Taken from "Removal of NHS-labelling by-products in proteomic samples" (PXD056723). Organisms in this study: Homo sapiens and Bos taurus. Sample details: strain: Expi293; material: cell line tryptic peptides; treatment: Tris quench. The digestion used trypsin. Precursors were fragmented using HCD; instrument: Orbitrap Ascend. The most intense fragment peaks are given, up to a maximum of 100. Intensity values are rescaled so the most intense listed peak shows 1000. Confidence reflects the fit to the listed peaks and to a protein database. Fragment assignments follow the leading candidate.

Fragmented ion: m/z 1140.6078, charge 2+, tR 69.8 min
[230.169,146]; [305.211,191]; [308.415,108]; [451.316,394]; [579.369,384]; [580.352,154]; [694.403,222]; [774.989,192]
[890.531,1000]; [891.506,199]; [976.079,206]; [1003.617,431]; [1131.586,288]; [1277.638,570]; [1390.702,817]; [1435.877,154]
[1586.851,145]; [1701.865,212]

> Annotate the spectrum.
451.316 -> y_1; 579.369 -> y_2; 694.403 -> y_3; 890.531 -> y_5; 1003.617 -> y_6; 774.989 -> y_8^2; 976.079 -> y_11^2; 1277.638 -> b_8; 1390.702 -> b_9; 1586.851 -> b_11; 1701.865 -> b_12

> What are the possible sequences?
#1 [+42.0106]-GDDSEWLK[+304.2071]LPVDQK[+304.2071] (99%)